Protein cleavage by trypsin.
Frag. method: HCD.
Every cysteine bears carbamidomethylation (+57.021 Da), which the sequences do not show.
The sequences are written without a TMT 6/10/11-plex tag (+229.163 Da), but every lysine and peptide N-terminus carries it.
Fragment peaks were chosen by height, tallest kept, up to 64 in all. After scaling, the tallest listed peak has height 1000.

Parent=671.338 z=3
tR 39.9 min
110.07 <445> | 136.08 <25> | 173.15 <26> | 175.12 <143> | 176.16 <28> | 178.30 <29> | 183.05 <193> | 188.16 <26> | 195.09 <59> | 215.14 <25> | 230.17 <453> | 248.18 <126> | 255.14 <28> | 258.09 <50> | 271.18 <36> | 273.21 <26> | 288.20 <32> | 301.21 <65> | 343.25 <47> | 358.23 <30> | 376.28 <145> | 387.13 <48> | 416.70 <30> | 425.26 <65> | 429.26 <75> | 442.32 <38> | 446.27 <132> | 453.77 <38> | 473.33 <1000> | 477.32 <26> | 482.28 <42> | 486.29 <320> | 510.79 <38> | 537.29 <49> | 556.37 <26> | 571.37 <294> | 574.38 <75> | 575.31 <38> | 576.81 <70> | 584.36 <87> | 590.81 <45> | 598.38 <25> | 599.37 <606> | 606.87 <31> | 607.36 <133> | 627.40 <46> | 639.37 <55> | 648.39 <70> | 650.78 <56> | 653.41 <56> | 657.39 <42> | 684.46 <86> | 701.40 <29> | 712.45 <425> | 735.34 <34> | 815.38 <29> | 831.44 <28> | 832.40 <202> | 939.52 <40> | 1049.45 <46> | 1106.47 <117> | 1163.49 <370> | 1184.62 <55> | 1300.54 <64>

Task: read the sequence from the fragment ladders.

Precursor neutral mass is 2010.992 Da (m/z 671.338, charge state 3+).

y series (read from the C-terminus; start 19.018, water plus a proton):
y1 175.12: +156.10 = R
y2 288.20: +113.08 = L/I
y4 446.27: +158.07 = possibly A + S, or G + T
y5 575.31: +129.04 = E
y6 735.34: +160.03 = C(+57.02)
y7 832.40: +97.06 = P
y9 1049.45: +217.05 = possibly C(+57.02) + G
y10 1106.47: +57.02 = G
y11 1163.49: +57.02 = G
y12 1300.54: +137.05 = H
Spacing between the final y ion and MH+: 711.46 = residues not identified by this step

From a start of one proton (1.007), the b ions read from the N-terminal end:
b1 301.21: +300.20 = A with the terminal +229.16
b2 429.26: +128.05 = Q
b3 486.29: +57.03 = G
b4 599.37: +113.08 = L/I
b5 712.45: +113.08 = L/I

What the steps support is AQGLLHGG(217.05 Da)PCE(158.07 Da)LR; they leave the rest open. Any L could be I.

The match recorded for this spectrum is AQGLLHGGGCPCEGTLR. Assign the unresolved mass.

217.05 Da is GC(+57.02), whose residues add up to 217.052.
158.07 Da is GT, whose residues add up to 158.069.
Peptide mass: 2010.993 Da (calculated).

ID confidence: 99%
Peak labels: [(110.07, "immonium H"), (175.12, "y1"), (195.09, "HG internal"), (215.14, "TL internal"), (230.17, "cleaved tag"), (258.09, "CP internal"), (271.18, "y2-NH3"), (273.21, "a1"), (288.20, "y2"), (301.21, "b1"), (387.13, "PCE internal"), (416.70, "y7++"), (425.26, "b6++"), (429.26, "b2"), (446.27, "y4"), (453.77, "b7++"), (482.28, "b8++"), (486.29, "b3"), (510.79, "b9++"), (571.37, "a4"), (575.31, "y5"), (590.81, "b10++"), (599.37, "b4"), (650.78, "y12++"), (684.46, "a5"), (712.45, "b5"), (735.34, "y6"), (815.38, "y7-NH3"), (832.40, "y7"), (1049.45, "y9"), (1106.47, "y10"), (1163.49, "y11"), (1300.54, "y12")]